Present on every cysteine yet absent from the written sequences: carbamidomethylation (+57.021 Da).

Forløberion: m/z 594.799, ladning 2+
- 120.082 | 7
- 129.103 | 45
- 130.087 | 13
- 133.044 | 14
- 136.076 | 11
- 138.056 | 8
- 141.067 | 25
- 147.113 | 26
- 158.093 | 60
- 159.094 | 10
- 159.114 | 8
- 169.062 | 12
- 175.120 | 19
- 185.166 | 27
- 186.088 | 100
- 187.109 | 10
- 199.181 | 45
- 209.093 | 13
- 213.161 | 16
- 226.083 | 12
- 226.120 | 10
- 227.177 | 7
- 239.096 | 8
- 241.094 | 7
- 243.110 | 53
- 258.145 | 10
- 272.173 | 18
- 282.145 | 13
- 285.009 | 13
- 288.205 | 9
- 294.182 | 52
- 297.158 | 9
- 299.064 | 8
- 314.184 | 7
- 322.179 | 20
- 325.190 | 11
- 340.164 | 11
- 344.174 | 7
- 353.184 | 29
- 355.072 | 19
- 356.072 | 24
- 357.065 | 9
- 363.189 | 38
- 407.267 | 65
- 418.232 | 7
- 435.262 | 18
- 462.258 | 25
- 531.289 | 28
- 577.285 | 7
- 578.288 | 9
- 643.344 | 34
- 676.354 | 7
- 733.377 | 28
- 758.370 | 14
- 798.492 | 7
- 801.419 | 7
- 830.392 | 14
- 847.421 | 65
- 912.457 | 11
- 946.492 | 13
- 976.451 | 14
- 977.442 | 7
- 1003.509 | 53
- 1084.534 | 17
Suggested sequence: NAGVNGS(fo)VVSEK [very likely]
Theoretical neutral mass: 1187.5782 Da
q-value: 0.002
Residues the ladder does not order: N1-A2, S7-V8, S10-E11
Labelled peaks:
129.103  y1-H2O
130.087  y1-NH3
147.113  y1
158.093  a2
169.062  b2-NH3
186.088  b2
226.083  b3-NH3
243.110  b3
258.145  y2-H2O
363.189  y3
462.258  y4
676.354  y6
733.377  y7
830.392  y8-NH3
847.421  y8
946.492  y9
1003.509  y10

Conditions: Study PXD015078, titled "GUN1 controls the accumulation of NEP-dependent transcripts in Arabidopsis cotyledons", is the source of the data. The sample is from Arabidopsis thaliana. Sample conditions: strain: Col-0; genotype: wild type; material: seedlings (cotyledons); treatment: lincomycin; time: 6 days after sowing; extract: soluble protein fraction. The protein sample was treated with trypsin for digestion. The instrument used was Q Exactive.